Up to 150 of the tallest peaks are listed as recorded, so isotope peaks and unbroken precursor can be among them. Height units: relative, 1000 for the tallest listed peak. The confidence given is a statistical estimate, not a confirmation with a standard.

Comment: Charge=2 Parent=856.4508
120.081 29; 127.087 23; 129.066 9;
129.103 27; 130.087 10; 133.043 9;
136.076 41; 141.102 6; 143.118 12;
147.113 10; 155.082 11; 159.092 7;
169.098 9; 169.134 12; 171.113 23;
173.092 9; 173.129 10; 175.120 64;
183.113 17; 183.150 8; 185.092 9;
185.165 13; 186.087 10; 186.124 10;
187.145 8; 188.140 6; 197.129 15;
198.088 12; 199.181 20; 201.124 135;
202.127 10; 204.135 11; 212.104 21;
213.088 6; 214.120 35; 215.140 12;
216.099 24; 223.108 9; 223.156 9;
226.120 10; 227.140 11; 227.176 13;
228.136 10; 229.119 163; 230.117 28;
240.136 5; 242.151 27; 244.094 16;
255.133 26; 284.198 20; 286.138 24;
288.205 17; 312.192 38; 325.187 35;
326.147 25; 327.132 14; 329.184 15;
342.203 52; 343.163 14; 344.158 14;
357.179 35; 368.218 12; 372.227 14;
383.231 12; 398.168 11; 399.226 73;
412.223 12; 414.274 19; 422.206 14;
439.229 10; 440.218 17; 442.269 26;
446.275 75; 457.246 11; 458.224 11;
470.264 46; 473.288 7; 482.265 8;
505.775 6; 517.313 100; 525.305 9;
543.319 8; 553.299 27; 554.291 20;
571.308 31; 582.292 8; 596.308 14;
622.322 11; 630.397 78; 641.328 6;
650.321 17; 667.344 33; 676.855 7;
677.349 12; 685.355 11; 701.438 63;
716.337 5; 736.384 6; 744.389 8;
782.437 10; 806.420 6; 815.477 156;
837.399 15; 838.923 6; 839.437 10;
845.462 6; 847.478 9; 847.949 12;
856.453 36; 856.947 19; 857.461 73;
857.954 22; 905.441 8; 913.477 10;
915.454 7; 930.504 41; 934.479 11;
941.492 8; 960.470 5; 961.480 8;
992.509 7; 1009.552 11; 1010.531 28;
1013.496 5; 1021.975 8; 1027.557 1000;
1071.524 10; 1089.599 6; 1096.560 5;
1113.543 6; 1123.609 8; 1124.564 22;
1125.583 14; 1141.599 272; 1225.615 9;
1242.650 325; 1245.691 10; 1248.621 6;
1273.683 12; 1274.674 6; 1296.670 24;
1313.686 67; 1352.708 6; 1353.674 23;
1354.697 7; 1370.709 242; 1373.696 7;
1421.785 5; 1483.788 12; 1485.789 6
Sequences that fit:
- DLLGATNPDNALAGTLR | confident
Molecular formula: C72H122N22O26
Intensity explained: 76%
Cleavages seen: 14 of 16
Species: Enterobacter cloacae
Marked peaks:
- internal-GA, 129.066
- internal-LG-CO, 143.118
- internal-AT-H2O, 155.082
- internal-LG, 171.113
- internal-AT, 173.092
- y1, 175.120
- internal-PD-CO, 185.092
- internal-NA, 186.087
- internal-TL-CO, 187.145
- internal-TL-H2O, 197.129
- internal-TN-H2O, 198.088
- internal-LL-CO, 199.181
- a2, 201.124
- a2 13C, 202.127
- internal-NP, 212.104
- internal-PD, 213.088
- internal-TL, 215.140
- internal-TN, 216.099
- internal-LL, 227.176
- b2, 229.119
- internal-LGA, 242.151
- internal-LLG, 284.198
- y2, 288.205
- internal-NPD, 327.132
- b3, 342.203
- internal-GATN, 344.158
- y3-NH3, 372.227
- internal-PDNA, 398.168
- b4, 399.226
- a5, 442.269
- y4, 446.275
- y9-NH3(2+), 457.246
- b5, 470.264
- y5, 517.313
- a6, 543.319
- b6-H2O, 553.299
- b6, 571.308
- internal-PDNALA, 582.292
- y6, 630.397
- b7-H2O, 667.344
- y14-H2O(2+), 676.855
- y14-NH3(2+), 677.349
- b7, 685.355
- y7, 701.438
- y8, 815.477
- precursor-NH3(2+), 847.949
- precursor(2+), 856.453
- y9-NH3, 913.477
- y9, 930.504
- y10-H2O, 1009.552
- y10-NH3, 1010.531
- y10, 1027.557
- y11-NH3, 1124.564
- y11, 1141.599
- y12-NH3, 1225.615
- y12, 1242.650
- b13-H2O, 1248.621
- y13-NH3, 1296.670
- y13, 1313.686
- y14-H2O, 1352.708
- y14-NH3, 1353.674
- y14, 1370.709
- y15, 1483.788

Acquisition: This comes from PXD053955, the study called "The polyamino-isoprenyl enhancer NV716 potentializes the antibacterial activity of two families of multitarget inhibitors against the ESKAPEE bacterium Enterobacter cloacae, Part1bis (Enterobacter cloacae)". Origin (species): Enterobacter cloacae. Conditions of this sample: strain: ATCC 23355; material: cell lysate; extract: streptavidin enrichment of click-labelled proteins. Cleavage enzyme: trypsin. Measurements were performed with Q Exactive Plus as the instrument. These are deconvoluted peaks, so an ion of higher charge, the precursor included, can appear at its 1+ m/z.